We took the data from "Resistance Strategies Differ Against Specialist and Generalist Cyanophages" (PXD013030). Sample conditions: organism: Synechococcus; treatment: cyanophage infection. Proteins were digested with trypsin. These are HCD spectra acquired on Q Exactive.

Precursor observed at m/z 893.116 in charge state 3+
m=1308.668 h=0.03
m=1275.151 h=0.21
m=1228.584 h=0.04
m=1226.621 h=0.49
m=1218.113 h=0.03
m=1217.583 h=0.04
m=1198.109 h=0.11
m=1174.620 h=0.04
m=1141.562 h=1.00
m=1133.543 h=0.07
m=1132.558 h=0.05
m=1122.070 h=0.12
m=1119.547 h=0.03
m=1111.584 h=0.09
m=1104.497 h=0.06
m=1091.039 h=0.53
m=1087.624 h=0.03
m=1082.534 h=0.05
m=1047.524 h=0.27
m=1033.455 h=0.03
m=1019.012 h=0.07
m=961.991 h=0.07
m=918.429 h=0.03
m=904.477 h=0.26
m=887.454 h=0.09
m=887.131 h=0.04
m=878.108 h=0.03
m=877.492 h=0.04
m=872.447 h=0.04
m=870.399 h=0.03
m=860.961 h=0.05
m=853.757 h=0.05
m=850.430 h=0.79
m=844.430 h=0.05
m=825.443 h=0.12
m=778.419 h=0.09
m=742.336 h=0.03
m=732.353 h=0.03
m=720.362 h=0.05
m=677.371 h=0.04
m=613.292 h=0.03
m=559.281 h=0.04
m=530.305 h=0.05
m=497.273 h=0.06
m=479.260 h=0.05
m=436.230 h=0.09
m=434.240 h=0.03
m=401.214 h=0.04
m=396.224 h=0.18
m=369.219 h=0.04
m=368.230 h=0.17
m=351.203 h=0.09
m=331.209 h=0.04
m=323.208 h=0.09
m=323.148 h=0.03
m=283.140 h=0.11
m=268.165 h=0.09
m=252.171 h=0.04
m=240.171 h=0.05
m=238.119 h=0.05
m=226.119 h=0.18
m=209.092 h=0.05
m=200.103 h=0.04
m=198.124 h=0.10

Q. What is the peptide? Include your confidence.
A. [+57.0215]-APGITSGNDSAPLRGDAYVTFGLGQR, probability 85%; or other, probability 15%

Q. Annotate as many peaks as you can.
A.
198.124 a2
226.119 b2
268.165 PGI internal
283.140 b3
368.230 a4
396.224 b4
479.260 b5-18
497.273 b5
530.305 y5
677.371 y6
778.419 y7
825.443 y15^2
850.430 y25^3
860.961 y16^2
870.399 b9
877.492 y8
904.477 y17^2
961.991 y18^2
1019.012 y19^2
1047.524 y20^2
1082.534 y21-17^2
1091.039 y21^2
1111.584 y10
1132.558 y22-18^2
1141.562 y22^2
1198.109 y23^2
1218.113 y24-17^2
1226.621 y11
1275.151 y25^2